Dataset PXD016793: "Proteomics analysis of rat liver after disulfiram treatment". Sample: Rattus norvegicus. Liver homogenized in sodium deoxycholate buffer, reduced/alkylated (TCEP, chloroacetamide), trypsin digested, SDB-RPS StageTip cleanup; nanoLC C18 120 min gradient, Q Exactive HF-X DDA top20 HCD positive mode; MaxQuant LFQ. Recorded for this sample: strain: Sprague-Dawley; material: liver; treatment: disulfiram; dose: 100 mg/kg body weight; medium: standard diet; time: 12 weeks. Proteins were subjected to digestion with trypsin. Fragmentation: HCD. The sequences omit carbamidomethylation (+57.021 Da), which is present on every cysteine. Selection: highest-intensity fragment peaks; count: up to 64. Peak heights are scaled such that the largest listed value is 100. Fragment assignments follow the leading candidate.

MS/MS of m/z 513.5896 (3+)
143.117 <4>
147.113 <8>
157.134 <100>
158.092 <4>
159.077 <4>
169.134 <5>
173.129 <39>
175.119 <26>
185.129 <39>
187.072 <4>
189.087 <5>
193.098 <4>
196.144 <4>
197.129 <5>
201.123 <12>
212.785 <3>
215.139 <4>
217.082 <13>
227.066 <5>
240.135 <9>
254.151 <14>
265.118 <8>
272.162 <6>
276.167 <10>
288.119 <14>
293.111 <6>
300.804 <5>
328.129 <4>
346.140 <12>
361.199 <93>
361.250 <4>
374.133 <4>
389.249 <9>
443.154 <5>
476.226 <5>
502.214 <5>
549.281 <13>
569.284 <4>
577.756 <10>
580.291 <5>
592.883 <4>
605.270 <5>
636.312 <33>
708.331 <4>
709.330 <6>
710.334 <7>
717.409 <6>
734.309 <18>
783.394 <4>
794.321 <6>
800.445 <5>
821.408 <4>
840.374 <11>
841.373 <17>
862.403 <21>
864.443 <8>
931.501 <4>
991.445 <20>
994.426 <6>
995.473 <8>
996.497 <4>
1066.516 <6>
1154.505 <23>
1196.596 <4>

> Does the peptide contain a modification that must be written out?
No reportable modification.

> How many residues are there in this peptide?
12 residues long.

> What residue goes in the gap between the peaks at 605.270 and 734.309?
For a gap of 129.039, the match is glutamate (E), with residue mass 129.043.

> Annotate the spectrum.
175.119 [y1+]; 361.199 [y2+]; 476.226 [y3+]; 605.270 [y4+]; 734.309 [y5+]; 862.403 [y6+]; 991.445 [y7+]; 1154.505 [y8+]; 577.756 [y8++]; 185.129 [b2+]; 272.162 [b3+]; 158.092 [y1-NH3+]; 254.151 [b3-H2O+]; 157.134 [a2+]; 159.077 [AS internal]; 173.129 [SI-CO internal]; 201.123 [SI internal]; 265.118 [YE-CO internal]; 293.111 [YE internal]; 502.214 [KEED internal]

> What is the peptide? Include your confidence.
LASIYEKEEDWR, firm

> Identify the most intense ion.
At m/z 157.134 the ion is a2+, which denotes the first 2 residues (LA), charge 1+, minus CO.

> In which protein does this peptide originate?
COP9 signalosome complex subunit 4 (Cops4, Q68FS2), residues 110 to 121.